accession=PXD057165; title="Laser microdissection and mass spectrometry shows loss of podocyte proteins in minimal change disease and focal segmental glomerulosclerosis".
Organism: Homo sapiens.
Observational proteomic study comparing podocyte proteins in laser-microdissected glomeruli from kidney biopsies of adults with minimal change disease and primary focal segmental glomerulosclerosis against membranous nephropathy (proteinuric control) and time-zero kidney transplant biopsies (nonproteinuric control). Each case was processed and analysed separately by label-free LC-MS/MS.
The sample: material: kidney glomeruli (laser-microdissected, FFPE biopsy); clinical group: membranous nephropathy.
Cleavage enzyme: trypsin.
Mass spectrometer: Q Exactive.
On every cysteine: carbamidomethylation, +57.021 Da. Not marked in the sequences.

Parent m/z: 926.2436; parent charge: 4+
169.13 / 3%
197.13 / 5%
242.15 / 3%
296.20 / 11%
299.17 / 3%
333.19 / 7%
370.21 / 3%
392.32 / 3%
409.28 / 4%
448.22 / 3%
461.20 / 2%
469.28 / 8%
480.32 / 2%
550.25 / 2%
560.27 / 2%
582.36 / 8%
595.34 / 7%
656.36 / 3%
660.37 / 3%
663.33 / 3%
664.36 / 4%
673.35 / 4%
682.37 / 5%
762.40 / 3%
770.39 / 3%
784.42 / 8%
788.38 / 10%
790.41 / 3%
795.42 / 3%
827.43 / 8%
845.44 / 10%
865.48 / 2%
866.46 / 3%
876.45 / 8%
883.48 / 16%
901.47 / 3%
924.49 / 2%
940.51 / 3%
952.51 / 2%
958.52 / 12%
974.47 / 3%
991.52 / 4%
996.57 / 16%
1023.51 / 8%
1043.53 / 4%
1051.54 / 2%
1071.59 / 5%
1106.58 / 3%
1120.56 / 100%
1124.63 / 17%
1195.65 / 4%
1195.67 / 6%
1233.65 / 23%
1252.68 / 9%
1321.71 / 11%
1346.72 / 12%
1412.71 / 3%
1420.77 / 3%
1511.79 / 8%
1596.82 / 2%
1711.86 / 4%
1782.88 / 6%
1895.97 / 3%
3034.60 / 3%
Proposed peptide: LGQAVLSDVLQAGCVPVVIADSYILPFSEVLDWK
Estimated confidence: 0.99
PTMs: only the fixed ones
Molecular formula: C171H269N39O50S
Theoretical neutral mass: 3700.9426 Da
Error: +0.7 ppm
Backbone bonds with an ion: 24 of 33
Neutral mass: 3700.945 Da
Identified fragments:
* 169.13 = int(VP-CO)
* 197.13 = int(VP)
* 242.15 = int(LQ)
* 296.20 = int(VPV)
* 299.17 = b(3)
* 333.19 = y(2)
* 370.21 = b(4)
* 409.28 = int(PVVI)
* 448.22 = y(3)
* 461.20 = int(PFSE)
* 469.28 = b(5)
* 480.32 = int(PVVIA)
* 560.27 = int(PFSEV)
* 582.36 = b(6)
* 595.34 = int(PVVIAD)
* 660.37 = y(5)
* 673.35 = int(PFSEVL)
* 784.42 = b(8)
* 790.41 = y(13)-NH3^2+
* 865.48 = b(9)-H2O
* 866.46 = b(9)-NH3
* 876.45 = y(7)
* 883.48 = b(9)
* 996.57 = b(10)
* 1023.51 = y(8)
* 1120.56 = y(9)
* 1124.63 = b(11)
* 1195.67 = b(12)
* 1233.65 = y(10)
* 1252.68 = b(13)
* 1346.72 = y(11)
* 1412.71 = b(14)
* 1511.79 = b(15)
* 1596.82 = y(13)
* 1711.86 = y(14)
* 1782.88 = y(15)
* 1895.97 = y(16)